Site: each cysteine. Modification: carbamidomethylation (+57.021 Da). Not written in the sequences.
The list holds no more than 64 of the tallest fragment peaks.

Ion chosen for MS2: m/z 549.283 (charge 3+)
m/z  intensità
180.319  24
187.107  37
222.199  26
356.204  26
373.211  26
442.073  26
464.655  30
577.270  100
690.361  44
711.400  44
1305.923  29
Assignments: 373.211 is y3 | 187.107 is y3++ | 711.400 is y6 | 356.204 is y6++ | 577.270 is b6 | 690.361 is b7
Top candidate: [Gln->pyro-Glu]-QAHSLGLMNPQIPEK
Reliability: 90%
Modified residues: cyclisation to pyroglutamate on the N-terminus
Theoretical neutral mass: 1644.8294 Da
Share of listed intensity explained: 67%
Backbone bonds with an ion: 4 of 14
Protein: Probable medium-chain specific acyl-CoA dehydrogenase 10, mitochondrial (acdh-10, Q22347)
Species: Caenorhabditis elegans
Order taken from the database: Q1-G6, M8-N9, P10-I12, P13-K15

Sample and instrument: This sample is of Caenorhabditis elegans origin. Conditions of this sample: material: whole worm lysate, RNA bait pulldown; time: gravid adult; medium: NGM plates with E. coli HB101. Cleaved with trypsin. Spectra from Q Exactive. Fragments with a clear isotope pattern were recalculated as singly charged ions.